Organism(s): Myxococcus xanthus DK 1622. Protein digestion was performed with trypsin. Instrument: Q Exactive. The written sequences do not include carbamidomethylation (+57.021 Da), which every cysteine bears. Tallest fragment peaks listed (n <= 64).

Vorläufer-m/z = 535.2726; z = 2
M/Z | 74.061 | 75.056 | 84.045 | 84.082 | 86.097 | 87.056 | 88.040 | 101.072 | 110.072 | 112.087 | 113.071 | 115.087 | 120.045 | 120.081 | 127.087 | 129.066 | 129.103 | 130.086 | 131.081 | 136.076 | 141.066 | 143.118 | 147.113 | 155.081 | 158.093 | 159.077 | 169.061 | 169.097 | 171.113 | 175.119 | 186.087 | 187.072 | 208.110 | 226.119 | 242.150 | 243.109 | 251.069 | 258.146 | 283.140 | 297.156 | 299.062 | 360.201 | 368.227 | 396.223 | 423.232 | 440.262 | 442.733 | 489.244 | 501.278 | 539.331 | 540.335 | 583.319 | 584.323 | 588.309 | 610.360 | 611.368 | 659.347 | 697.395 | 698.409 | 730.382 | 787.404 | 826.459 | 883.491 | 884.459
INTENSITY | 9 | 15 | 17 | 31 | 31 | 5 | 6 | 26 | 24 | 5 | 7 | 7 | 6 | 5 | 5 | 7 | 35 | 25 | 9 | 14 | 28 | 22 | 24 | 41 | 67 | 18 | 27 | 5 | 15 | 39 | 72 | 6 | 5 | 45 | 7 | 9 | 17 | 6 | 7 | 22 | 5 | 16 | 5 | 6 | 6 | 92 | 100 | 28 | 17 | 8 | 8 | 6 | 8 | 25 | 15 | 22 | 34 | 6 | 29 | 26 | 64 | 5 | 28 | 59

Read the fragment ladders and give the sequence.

The precursor m/z of 535.2726 at charge 2+ translates to a neutral mass of 1068.531 Da.

y series from the C-terminal end, starting value H2O + H+ (19.018):
y1 175.119: +156.101 = R
y3 360.201: +185.082 = maybe A + N, or G + Q; order not shown
y4 489.244: +129.043 = E
y5 588.309: +99.065 = V
y6 659.347: +71.038 = A
y7 730.382: +71.035 = A
y8 787.404: +57.022 = G
y9 884.459: +97.055 = P
What remains between the final y ion and the whole peptide (MH+)? 185.08 = maybe A + N, or G + Q; order not shown

The b series goes from the N-terminus, and its starting value is a proton (1.007):
b2 186.087: +185.080 = maybe A + N, or G + Q; order not shown
b3 283.140: +97.053 = P

The steps fix [185.080 Da]PGAAVE[185.082 Da]R, where a mass stands for residues that they leave open.

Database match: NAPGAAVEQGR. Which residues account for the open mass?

185.080 = NA (calculated 185.080)
185.082 = QG (calculated 185.080)
Total: 1068.531 Da calculated, 1068.531 Da from the precursor.

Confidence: almost certain, 99%
Fragment matches: {"Imm-E-H2O": 84.045, "a1+": 87.056, "Imm-Q": 101.072, "Imm-R-NH3": 112.087, "PG-CO internal": 127.087, "GA internal": 129.066, "AV-CO internal": 143.118, "PG internal": 155.081, "a2+": 158.093, "b2-NH3+": 169.061, "AP internal": 169.097, "AV internal": 171.113, "y1+": 175.119, "b2+": 186.087, "APG internal": 226.119, "AAV internal": 242.150, "b3+": 283.140, "APGA internal": 297.156, "y3+": 360.201, "PGAAV internal": 396.223, "y9++": 442.733, "y4+": 489.244, "y5+": 588.309, "y6+": 659.347, "y7+": 730.382, "y8+": 787.404, "y9+": 884.459}
Another precursor seems to contribute: GQGQSAVPPAR (2+), giving b3+ 243.109, y4+ 440.262, y5+ 539.331, y7+ 697.395